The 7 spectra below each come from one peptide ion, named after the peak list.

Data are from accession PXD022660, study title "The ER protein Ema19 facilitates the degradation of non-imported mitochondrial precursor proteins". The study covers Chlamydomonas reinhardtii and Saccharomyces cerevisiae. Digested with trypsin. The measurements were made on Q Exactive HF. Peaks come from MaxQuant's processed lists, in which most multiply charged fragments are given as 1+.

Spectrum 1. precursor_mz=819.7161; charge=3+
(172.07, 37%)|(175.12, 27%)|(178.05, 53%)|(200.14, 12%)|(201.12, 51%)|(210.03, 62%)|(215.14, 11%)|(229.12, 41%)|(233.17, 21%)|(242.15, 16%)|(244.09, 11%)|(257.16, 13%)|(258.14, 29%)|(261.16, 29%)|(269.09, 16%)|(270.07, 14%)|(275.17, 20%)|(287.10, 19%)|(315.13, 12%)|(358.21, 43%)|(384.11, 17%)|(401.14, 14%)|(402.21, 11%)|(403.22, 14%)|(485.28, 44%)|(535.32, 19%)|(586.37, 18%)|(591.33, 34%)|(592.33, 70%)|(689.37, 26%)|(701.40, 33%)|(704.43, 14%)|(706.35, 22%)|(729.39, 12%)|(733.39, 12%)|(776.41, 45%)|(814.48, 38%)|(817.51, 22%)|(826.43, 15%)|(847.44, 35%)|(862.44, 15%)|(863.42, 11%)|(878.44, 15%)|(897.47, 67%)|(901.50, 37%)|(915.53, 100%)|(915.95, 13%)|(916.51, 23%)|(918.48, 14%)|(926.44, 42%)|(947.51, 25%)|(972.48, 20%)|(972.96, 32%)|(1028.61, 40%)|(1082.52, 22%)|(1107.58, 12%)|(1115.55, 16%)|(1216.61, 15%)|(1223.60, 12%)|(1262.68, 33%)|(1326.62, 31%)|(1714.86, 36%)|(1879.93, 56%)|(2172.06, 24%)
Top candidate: NGDNINDIRAEYGVEM[+15.9949]DFLQK - 90%
Fragment annotation:
172.07,b2
257.16,y2-H2O
258.14,y2-NH3
269.09,b3-H2O
270.07,b3-NH3
275.17,y2
287.10,b3
384.11,b4-NH3
401.14,b4
535.32,y4
733.39,y6-CH4SO
862.44,y7-CH4SO
926.44,y7
972.48,y16²⁺
1082.52,y9
1714.86,y14
1879.93,y16-CH4SO

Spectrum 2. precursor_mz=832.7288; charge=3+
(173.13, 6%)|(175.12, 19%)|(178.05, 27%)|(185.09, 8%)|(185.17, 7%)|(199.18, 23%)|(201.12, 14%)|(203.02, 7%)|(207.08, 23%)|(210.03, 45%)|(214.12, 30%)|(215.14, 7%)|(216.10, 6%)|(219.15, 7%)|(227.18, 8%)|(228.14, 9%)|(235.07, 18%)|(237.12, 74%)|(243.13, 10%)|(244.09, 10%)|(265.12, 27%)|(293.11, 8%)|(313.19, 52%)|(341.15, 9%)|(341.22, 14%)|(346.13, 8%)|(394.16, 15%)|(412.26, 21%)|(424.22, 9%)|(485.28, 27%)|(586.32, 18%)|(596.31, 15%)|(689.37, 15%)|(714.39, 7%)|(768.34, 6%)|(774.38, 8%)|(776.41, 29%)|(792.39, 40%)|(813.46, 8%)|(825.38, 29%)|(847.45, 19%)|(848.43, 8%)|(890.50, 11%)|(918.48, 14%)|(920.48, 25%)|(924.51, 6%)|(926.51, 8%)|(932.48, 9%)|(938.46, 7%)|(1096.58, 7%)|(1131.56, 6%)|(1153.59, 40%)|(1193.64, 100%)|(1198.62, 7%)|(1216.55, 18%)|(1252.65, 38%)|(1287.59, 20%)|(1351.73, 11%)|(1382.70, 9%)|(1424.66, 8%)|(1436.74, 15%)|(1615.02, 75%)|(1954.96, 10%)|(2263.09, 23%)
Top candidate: M[+15.9949]SPDQALLSLHADYIGGDTANYK - 90%
Fragment annotation:
207.08,a2
235.07,b2
424.22,y3
596.31,y5
768.34,y7
825.38,y8
938.46,y9
1131.56,y21²⁺
1216.55,y11
1287.59,y12
1424.66,y13

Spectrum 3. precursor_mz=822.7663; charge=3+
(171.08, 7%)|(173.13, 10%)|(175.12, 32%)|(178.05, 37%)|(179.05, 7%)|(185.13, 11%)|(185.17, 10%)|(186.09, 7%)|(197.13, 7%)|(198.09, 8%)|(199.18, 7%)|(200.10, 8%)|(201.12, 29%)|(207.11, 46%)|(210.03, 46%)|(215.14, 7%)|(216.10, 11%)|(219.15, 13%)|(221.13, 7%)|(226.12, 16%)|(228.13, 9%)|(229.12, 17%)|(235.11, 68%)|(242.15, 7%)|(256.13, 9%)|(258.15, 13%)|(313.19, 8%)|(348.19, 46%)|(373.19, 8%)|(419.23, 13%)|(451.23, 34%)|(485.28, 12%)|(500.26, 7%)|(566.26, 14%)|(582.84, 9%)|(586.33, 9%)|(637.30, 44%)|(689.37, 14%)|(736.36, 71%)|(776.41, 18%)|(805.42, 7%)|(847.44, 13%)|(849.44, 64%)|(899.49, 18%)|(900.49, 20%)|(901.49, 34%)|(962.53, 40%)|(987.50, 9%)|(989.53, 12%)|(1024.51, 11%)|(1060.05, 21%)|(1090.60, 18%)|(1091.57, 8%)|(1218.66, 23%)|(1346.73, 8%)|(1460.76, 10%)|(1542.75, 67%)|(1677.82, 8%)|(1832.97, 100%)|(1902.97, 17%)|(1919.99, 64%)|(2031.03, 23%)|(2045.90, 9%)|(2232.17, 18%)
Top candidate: AYLAQSPQFNKQQLIVADFER - 99%
Fragment annotation:
175.12,y1
185.13,internal-LA
198.09,internal-QS-H2O
200.10,internal-AQ
207.11,a2
216.10,internal-QS
226.12,y3²⁺
235.11,b2
242.15,internal-QL
313.19,internal-LAQ
348.19,b3
373.19,internal-PQF
419.23,b4
451.23,y3
566.26,y4
637.30,y5
736.36,y6
849.44,y7
962.53,y8
1060.05,y18²⁺
1090.60,y9
1218.66,y10
1346.73,y11
1832.97,y15
1902.97,y16-NH3
1919.99,y16
2031.03,y17-NH3
2232.17,y19

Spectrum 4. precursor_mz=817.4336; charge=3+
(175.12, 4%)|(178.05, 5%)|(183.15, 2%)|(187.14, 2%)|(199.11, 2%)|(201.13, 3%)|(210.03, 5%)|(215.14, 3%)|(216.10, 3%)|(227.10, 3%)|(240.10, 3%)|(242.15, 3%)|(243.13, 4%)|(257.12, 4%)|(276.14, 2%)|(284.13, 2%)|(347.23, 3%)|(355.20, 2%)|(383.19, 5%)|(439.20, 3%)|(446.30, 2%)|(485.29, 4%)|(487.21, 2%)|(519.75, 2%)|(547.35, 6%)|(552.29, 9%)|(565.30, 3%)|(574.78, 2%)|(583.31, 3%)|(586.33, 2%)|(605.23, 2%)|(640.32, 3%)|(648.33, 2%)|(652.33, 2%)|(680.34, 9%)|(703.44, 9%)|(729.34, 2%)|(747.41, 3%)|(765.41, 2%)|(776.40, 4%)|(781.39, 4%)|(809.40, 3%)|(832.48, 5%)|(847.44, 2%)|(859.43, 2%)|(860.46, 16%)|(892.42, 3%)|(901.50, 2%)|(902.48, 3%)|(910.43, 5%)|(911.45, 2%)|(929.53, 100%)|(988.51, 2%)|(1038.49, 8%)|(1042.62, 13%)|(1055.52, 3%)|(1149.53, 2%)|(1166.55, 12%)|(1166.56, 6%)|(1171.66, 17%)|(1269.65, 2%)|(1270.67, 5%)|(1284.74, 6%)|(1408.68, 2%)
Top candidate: M[+15.9949]KYIQTEQQIEIPEGVTVSIK - 99%
Fragment annotation:
199.11,internal-PE-CO
201.13,internal-VT
215.14,y4-NH3²⁺
227.10,internal-PE
242.15,internal-IQ
243.13,internal-IE
257.12,internal-QQ
276.14,b2
284.13,internal-PEG
347.23,y3
383.19,internal-PEGV
439.20,b3
446.30,y4
487.21,internal-QTEQ
519.75,b8²⁺
547.35,y5
552.29,b4
574.78,b9-H2O²⁺
583.31,internal-PEGVTV
586.33,y11²⁺
640.32,b10²⁺
680.34,b5
703.44,y7
781.39,b6
832.48,y8
892.42,b7-H2O
910.43,b7
929.53,y9
1038.49,b8
1042.62,y10
1149.53,b9-NH3
1166.55,b9
1171.66,y11
1284.74,y12
1408.68,b11

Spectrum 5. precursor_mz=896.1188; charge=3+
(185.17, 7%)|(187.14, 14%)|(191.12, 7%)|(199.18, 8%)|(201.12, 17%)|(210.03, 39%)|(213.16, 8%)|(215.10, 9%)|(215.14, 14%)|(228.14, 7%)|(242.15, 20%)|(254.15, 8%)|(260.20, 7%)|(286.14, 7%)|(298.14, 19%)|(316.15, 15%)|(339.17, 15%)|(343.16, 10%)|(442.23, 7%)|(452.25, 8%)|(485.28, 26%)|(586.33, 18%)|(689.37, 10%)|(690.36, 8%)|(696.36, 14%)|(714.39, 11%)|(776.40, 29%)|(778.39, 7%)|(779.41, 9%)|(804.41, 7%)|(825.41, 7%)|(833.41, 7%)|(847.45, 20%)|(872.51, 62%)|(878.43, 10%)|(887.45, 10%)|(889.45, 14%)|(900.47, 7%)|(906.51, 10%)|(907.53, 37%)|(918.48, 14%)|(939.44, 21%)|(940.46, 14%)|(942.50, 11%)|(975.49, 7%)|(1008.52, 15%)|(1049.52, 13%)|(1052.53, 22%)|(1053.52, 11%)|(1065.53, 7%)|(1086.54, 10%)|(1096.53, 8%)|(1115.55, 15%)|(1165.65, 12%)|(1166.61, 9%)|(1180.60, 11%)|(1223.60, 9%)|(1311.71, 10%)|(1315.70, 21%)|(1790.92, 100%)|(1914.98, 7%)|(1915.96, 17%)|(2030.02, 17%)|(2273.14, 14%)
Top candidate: VDTVTYDLTKEGAQILNEGSYEIK - 90%
Fragment annotation:
215.10,b2
260.20,y2
298.14,b3-H2O
316.15,b3
696.36,y6
825.41,y7
939.44,y8
1052.53,y9
2030.02,b19-H2O

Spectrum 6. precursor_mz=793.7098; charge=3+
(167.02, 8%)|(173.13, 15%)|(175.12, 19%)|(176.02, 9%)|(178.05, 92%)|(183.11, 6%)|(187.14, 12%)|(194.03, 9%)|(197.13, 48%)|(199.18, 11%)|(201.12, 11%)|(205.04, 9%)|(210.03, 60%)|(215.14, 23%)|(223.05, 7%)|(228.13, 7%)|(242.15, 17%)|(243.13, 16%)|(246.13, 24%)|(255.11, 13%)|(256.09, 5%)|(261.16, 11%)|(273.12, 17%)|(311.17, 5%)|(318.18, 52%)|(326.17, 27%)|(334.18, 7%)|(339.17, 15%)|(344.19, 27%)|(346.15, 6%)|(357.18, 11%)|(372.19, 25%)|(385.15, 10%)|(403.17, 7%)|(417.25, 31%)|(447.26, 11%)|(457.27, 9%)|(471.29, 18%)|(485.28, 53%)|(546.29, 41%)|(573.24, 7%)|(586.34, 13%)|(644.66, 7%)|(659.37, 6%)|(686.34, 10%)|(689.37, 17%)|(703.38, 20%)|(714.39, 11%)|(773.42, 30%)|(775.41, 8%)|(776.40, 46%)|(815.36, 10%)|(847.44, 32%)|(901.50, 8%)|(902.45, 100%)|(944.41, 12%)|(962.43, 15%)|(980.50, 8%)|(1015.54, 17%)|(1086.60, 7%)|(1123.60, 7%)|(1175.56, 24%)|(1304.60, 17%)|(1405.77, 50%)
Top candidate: GTNVLM[+15.9949]ADGSIEC[+57.0215]IENIEVGNK - 99%
Fragment annotation:
255.11,b3-H2O
256.09,b3-NH3
261.16,y2
273.12,b3
318.18,y3
339.17,internal-IEN-H2O
357.18,internal-IEN
372.19,b4
403.17,internal-IEC[+57.0215]
417.25,y4
485.28,b5
546.29,y5
659.37,y6
773.42,y7
902.45,y8
944.41,b10-H2O
962.43,b10
1015.54,y9
1175.56,y10
1304.60,y11

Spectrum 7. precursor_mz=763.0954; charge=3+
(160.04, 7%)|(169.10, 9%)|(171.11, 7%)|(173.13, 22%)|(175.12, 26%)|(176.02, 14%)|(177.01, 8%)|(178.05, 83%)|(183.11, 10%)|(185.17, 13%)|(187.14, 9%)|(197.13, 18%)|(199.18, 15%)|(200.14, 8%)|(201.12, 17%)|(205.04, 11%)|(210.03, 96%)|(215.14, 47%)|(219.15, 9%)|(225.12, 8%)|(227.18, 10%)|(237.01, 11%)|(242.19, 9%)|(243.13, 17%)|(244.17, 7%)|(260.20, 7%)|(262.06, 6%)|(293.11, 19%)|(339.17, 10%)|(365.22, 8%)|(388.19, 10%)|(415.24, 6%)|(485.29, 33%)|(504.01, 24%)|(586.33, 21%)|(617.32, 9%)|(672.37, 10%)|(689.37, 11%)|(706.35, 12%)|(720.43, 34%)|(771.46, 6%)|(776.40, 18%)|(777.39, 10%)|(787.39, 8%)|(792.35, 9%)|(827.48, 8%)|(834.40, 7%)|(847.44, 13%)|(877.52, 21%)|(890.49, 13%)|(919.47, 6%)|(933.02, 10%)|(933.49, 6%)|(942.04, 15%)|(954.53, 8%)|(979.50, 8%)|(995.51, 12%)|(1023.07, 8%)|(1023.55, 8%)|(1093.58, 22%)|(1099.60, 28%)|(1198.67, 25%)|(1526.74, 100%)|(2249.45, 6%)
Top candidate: ELYEVDVLKVNTLVRPNGTK - 90%
Fragment annotation:
215.14,a2
225.12,b2-H2O
243.13,b2
388.19,b3-H2O
672.37,y6
720.43,y13²⁺
771.46,y7
827.48,y15²⁺
933.02,y17-NH3²⁺
1023.07,y18²⁺
1099.60,y10
1198.67,y11